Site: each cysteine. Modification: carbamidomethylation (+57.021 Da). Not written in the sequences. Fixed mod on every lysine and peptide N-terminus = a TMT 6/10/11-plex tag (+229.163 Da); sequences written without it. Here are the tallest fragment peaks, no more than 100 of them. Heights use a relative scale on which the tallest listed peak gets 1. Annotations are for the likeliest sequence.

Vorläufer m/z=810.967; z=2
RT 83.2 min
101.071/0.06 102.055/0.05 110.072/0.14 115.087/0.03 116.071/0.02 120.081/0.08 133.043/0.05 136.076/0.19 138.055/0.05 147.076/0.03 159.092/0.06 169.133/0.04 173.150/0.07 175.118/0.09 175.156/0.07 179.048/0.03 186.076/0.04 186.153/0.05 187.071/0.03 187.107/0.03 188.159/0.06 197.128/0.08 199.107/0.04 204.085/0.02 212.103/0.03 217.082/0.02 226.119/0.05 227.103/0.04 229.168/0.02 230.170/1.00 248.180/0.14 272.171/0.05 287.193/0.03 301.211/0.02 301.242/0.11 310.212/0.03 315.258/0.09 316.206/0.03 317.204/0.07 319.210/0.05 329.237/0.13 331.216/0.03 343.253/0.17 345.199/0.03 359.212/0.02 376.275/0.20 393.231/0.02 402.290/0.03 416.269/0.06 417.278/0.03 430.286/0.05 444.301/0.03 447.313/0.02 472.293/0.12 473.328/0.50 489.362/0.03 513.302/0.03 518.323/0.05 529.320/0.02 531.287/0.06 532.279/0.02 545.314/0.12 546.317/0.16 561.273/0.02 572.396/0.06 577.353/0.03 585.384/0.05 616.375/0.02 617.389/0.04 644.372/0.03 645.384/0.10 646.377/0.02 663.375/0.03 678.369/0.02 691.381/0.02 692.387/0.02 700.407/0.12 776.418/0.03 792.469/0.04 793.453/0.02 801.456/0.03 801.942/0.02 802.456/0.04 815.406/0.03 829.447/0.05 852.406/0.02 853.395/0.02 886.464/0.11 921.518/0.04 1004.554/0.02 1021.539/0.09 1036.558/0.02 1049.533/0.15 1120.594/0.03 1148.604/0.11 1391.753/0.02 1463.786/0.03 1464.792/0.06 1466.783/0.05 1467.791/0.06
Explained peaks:
- 230.170: intact tag
- 473.328: y_2
- 376.275: y_1
- 136.076: immonium Y
- 343.253: b_1
- 1049.533: b_7
- 700.407: b_4
- 472.293: b_2
- 886.464: b_6
- 1148.604: b_8
- 315.258: a_1
- 1021.539: a_7
- 572.396: y_3
- 102.055: immonium E
- 829.447: b_5
- 585.384: b_3
- 802.456: p-NH3²⁺
- 792.469: y_5
- 921.518: y_6
- 444.301: a_2
- 801.456: a_5
- 1036.558: y_7
Peptide matches: {"LELDEGYVPK": "99%"}
PTMs: only the fixed ones
Calculated monoisotopic mass: 1619.9176 Da
Matched intensity: 48%
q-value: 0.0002
Protein match: Albumin (ALB, P35747)
Observed mass: 1619.919 Da
Cleavage: one end was not made by the enzyme

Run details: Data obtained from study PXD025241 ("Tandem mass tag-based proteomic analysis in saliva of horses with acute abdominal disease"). Source organism: Equus caballus. The sample: material: saliva; mixed conditions: acute abdominal disease and healthy horses with pooled internal standard. Protease: trypsin. Which instrument? Q Exactive Plus.